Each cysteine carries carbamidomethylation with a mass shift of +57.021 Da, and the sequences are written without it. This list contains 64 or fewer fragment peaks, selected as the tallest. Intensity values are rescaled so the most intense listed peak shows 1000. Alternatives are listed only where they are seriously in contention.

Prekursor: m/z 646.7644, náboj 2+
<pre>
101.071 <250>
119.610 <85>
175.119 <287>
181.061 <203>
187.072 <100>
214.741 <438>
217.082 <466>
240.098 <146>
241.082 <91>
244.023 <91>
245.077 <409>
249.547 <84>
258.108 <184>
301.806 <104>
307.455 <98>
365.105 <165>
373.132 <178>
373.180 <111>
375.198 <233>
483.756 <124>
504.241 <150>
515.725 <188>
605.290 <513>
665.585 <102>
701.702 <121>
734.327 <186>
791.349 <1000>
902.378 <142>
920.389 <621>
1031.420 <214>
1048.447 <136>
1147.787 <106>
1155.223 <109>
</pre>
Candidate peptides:
- DEQEGETEAER (0.99)
PTMs: none
Molecular formula: C49H77N15O26
Theoretical neutral mass: 1291.5164 Da
Precursor mass error: -1.7 ppm
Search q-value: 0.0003
Protein match: Sodium/potassium/calcium exchanger 1 (Slc24a1, Q91WD8)
Location: 738-748
Observed mass: 1291.514 Da
Peak assignments:
<pre>
101.071 <250> (imm Q)
119.610 <85> (?)
175.119 <287> (y1)
181.061 <203> (?)
187.072 <100> (internal EG)
214.741 <438> (?)
217.082 <466> (a2)
240.098 <146> (internal EQ-H2O)
241.082 <91> (?)
244.023 <91> (?)
245.077 <409> (b2)
249.547 <84> (?)
258.108 <184> (internal EQ)
301.806 <104> (?)
307.455 <98> (?)
365.105 <165> (?)
373.132 <178> (b3)
373.180 <111> (?)
375.198 <233> (y3)
483.756 <124> (?)
504.241 <150> (y4)
515.725 <188> (y9-H2O^2+)
605.290 <513> (y5)
665.585 <102> (?)
701.702 <121> (?)
734.327 <186> (y6)
791.349 <1000> (y7)
902.378 <142> (y8-H2O)
920.389 <621> (y8)
1031.420 <214> (y9-NH3)
1048.447 <136> (y9)
1147.787 <106> (?)
1155.223 <109> (?)
</pre>

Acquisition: Species in the dataset: Bos taurus and Mus musculus. Experimental condition: material: retina serial section; section number: 2. Digestion enzyme: trypsin. Spectra from Q Exactive HF, fragmentation method HCD.